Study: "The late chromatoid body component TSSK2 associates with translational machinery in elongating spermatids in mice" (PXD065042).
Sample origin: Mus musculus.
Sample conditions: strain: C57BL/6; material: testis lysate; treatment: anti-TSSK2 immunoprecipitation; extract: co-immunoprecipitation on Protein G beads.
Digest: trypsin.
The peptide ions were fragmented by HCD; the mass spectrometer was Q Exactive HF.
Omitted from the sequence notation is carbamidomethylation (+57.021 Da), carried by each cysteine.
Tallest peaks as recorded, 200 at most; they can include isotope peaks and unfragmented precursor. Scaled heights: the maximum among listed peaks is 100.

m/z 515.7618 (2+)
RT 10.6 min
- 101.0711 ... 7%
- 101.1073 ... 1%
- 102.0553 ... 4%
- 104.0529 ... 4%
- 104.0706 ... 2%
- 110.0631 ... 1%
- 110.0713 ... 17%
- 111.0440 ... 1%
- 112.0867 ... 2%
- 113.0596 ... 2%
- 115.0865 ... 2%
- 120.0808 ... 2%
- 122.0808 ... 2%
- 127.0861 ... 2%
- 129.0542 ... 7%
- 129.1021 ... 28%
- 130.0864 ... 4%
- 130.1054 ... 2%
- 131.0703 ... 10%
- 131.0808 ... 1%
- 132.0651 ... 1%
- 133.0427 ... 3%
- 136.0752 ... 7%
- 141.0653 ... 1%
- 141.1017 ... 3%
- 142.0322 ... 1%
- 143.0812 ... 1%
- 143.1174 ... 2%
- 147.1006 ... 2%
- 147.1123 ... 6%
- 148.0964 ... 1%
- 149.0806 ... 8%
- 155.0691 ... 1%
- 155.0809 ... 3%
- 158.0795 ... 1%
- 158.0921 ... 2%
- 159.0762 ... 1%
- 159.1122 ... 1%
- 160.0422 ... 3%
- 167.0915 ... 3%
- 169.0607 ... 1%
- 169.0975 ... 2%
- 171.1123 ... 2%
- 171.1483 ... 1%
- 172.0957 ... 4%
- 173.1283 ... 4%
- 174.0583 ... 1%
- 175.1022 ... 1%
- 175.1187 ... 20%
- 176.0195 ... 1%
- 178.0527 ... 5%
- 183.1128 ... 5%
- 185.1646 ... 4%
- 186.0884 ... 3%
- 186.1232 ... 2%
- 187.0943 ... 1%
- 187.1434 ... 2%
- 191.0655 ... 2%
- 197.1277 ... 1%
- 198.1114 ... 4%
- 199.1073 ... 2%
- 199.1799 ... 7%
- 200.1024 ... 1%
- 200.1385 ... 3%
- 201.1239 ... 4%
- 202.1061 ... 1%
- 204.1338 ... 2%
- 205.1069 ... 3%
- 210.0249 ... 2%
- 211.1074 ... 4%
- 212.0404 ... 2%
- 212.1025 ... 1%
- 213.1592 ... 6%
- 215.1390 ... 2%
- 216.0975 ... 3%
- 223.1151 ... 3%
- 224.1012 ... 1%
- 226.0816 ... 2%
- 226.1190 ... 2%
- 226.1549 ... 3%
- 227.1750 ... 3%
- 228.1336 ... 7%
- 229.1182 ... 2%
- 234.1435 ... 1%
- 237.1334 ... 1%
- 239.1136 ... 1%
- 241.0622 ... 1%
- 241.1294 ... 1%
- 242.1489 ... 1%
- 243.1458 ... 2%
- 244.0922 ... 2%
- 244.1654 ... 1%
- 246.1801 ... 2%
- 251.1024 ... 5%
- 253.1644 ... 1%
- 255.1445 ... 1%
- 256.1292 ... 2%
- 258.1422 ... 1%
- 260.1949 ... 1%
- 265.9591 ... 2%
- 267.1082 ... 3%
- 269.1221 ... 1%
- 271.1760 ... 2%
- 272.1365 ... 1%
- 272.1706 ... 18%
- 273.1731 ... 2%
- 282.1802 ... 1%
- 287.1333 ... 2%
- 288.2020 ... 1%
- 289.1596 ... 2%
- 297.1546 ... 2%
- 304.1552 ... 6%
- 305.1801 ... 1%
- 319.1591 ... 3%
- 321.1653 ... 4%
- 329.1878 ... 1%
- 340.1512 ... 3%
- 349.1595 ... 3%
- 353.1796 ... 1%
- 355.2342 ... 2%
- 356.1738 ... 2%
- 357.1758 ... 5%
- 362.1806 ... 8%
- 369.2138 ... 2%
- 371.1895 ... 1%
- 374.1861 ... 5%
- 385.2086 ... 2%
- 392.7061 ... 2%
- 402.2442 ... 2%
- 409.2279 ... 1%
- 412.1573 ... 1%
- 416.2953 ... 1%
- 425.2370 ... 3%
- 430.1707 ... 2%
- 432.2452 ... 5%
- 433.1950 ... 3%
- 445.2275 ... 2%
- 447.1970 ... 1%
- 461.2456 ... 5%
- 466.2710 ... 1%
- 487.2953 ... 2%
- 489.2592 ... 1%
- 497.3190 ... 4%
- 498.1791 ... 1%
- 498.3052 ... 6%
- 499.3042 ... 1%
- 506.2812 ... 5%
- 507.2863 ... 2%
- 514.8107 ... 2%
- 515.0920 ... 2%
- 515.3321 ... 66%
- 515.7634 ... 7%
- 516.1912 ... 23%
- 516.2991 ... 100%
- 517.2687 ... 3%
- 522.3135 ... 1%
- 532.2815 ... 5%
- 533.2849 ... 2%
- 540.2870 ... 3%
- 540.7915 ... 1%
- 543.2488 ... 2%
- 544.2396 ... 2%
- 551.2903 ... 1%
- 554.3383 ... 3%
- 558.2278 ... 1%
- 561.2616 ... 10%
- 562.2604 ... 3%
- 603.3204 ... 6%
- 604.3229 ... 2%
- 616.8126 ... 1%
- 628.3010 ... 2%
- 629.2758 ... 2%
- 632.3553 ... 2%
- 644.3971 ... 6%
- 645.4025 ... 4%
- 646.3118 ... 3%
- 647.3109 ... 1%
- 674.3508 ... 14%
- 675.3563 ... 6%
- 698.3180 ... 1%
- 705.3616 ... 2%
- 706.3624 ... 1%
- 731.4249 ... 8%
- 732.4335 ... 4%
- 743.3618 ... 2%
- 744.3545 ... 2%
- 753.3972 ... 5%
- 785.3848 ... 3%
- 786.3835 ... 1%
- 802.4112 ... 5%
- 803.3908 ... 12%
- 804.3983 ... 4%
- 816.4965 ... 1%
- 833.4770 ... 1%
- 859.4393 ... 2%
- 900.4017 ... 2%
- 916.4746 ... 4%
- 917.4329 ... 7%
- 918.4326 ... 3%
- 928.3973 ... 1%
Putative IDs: {"LNELQEER": "99%"}
Modified residues: none
Calculated monoisotopic mass: 1029.5091 Da
Mass error: -0.0 ppm
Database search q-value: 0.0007
Protein match: S phase cyclin A-associated protein in the ER (Scaper, F8VQ70)
Location: 651-658
Taxon: Mus musculus
Neutral mass: 1029.509 Da
Interpreted peaks: 175.1187 is y1, 674.3508 is y5, 803.3908 is y6, 561.2616 is y4, 228.1336 is b2, 101.0711 is immonium Q, 917.4329 is y7, 515.7634 is precursor(2+), 675.3563 is y5 M+1, 357.1758 is b3, 102.0553 is immonium E, 211.1074 is b2-NH3, 804.3983 is y6 M+1, 340.1512 is b3-NH3, 785.3848 is y6-H2O, 918.4326 is y7 M+1, 200.1385 is a2, 562.2604 is y4 M+1, 158.0921 is y1-NH3, 112.0867 is immonium R-NH3, 544.2396 is y4-NH3, 900.4017 is y7-NH3, 543.2488 is y4-H2O, 287.1333 is y2-NH3, 371.1895 is int. ELQ, 353.1796 is int. ELQ-H2O, 786.3835 is y6-H2O M+1